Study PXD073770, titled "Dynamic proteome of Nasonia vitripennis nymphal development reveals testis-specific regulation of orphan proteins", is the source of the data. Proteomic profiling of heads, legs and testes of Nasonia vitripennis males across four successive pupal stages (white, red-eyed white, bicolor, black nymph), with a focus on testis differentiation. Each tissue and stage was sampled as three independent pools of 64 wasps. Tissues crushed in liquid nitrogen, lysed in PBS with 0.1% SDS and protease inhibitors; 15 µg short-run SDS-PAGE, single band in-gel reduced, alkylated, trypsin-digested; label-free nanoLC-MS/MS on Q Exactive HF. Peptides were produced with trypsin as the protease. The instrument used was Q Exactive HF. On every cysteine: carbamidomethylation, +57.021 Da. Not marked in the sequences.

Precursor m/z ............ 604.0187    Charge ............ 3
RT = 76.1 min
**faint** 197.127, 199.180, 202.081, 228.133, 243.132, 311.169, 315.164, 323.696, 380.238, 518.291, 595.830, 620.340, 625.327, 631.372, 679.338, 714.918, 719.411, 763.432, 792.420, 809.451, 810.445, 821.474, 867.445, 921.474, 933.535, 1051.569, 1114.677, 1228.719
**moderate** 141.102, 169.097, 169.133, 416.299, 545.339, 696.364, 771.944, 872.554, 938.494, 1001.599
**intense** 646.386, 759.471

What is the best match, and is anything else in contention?
APVNSLNLELITELRK
ID confidence: 0.99

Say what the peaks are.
{"y3+": 416.299, "y4+": 545.339, "y5+": 646.386, "y5++": 323.696, "y6+": 759.471, "y6++": 380.238, "y7+": 872.554, "y8+": 1001.599, "y9+": 1114.677, "y10+": 1228.719, "y12++": 714.918, "y13++": 771.944, "y14++": 821.474, "b2+": 169.097, "b7+": 696.364, "b8+": 809.451, "b9+": 938.494, "b10+": 1051.569, "y13-NH3++": 763.432, "b7-NH3+": 679.338, "b8-NH3+": 792.420, "b9-NH3+": 921.474, "a2+": 141.102, "int(PV-CO)": 169.133, "int(PV)": 197.127, "int(NS)": 202.081, "int(LN)": 228.133, "int(LE)": 243.132, "int(PVN)": 311.169, "int(NSL)": 315.164, "int(PVNSLN)": 625.327}

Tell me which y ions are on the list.
y3, y4, y5, y6, y7, y8, y9, y10, y12, y13 and y14.

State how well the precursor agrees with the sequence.
The computed m/z is 604.0193; the error is therefore -1.0 ppm.

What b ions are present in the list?
b2, b7, b8, b9 and b10.